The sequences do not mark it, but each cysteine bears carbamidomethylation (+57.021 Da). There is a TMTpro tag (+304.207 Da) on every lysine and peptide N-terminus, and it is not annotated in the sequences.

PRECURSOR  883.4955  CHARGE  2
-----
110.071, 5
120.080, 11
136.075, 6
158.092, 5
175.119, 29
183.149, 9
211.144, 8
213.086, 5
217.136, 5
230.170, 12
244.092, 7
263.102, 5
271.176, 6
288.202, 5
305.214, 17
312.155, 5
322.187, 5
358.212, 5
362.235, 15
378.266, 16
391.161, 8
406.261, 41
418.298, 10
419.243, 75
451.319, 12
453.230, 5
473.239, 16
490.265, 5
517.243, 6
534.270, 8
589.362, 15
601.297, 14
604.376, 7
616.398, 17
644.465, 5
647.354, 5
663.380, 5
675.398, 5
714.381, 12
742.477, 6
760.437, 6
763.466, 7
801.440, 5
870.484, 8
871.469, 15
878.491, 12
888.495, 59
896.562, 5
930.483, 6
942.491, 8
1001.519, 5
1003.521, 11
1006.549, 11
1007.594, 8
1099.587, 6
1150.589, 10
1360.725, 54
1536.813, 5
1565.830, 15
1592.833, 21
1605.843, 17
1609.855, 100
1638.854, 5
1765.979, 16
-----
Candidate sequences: {"TPLFDQIIDMLR": 0.99}
PTMs: only the fixed ones; Chemical formula: C74[13C]7H133N17[15N]2O22S; Theoretical neutral mass: 1764.9769 Da; Precursor error: -0.2 ppm; Explained intensity: 61%; Bonds covered: 10 of 11; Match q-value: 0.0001; Order not fixed by the main ion series: P2-L3
Assigned peaks: y1 +R (175.119), y2 +L (288.202), y3 +M (419.243), y4 +D (534.270), y5 +I (647.354), y6 +I (760.437), y7 +Q (888.495), y8 +D (1003.521), y9 +F (1150.589), y11 +PL (1360.725), b1 +T (406.261), b3 +PL (616.398), b4 +F (763.466), b5 +D (878.491), b6 +Q (1006.549), y1-NH3 (158.092), y2-NH3 (271.176), y4-NH3 (517.243), y7-H2O (870.484), y7-NH3 (871.469), a1 (378.266), prec (1765.979), PL-CO internal (183.149), PL internal (211.144), DQ internal (244.092), FD internal (263.102), PLF internal (358.212), FDQ internal (391.161), PLFD internal (473.239), PLFDQ internal (601.297), PLFDQI internal (714.381), Imm-F (120.080), tag ion (305.214)

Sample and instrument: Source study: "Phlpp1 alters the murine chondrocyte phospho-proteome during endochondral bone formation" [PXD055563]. Sample: Mus musculus. Conditions of this sample: material: chondrocytes; extract: total protein (unenriched); fraction: 10. The peptides result from digestion with trypsin. Data were collected on Orbitrap Fusion Lumos.